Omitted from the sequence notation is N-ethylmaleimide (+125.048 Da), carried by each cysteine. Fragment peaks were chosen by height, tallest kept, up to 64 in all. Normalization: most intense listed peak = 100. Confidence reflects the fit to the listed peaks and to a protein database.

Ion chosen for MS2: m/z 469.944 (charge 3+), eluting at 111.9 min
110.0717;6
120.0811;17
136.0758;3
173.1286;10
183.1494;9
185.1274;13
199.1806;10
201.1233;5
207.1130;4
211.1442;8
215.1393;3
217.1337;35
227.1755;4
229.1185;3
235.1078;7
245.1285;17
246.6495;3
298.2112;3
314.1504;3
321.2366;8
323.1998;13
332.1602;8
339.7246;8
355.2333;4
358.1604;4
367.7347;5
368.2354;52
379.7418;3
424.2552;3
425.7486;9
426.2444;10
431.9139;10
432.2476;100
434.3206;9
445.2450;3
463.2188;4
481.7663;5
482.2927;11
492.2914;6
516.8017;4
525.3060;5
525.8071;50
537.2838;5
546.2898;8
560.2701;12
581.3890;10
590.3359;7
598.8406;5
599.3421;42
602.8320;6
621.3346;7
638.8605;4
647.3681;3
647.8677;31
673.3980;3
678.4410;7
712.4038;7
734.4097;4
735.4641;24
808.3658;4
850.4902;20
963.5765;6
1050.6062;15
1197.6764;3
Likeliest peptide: IPFSLDGPFIK[Label:13C(6)15N(2)]R[Label:13C(6)15N(4)]
Match confidence: 0.99
Formula: C55[13C]12H104N10[15N]6O16
Theoretical neutral mass: 1406.8041 Da
Measured neutral mass: 1406.810 Da
Stretches of unproven order: none
Ions assigned: y_1+ at 185.1274, y_2+ at 321.2366, y_3+ at 434.3206, y_4+ at 581.3890, y_5+ at 678.4410, y_5++ at 339.7246, y_6+ at 735.4641, y_6++ at 368.2354, y_7+ at 850.4902, y_7++ at 425.7486, y_8+ at 963.5765, y_8++ at 482.2927, y_9+ at 1050.6062, y_9++ at 525.8071, y_10+ at 1197.6764, y_10++ at 599.3421, y_11++ at 647.8677, y_11+++ at 432.2476, b_2+ at 211.1442, b_4+ at 445.2450, y_9-H2O++ at 516.8017, y_10-H2O++ at 590.3359, y_11-H2O++ at 638.8605, a_2+ at 183.1494, int SL-CO at 173.1286, int SL at 201.1233, int FS-CO at 207.1130, int PF-CO at 217.1337, int LD at 229.1185, int FS at 235.1078, int PF at 245.1285, int PFS-H2O at 314.1504, int PFS at 332.1602, int FSLD at 463.2188, int PFSLD at 560.2701, imm F at 120.0811

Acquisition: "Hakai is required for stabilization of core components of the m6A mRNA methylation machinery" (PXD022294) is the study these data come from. Source organism: Drosophila melanogaster. The peptides result from digestion with trypsin. Mass spectrometer Q Exactive Plus, fragmentation HCD.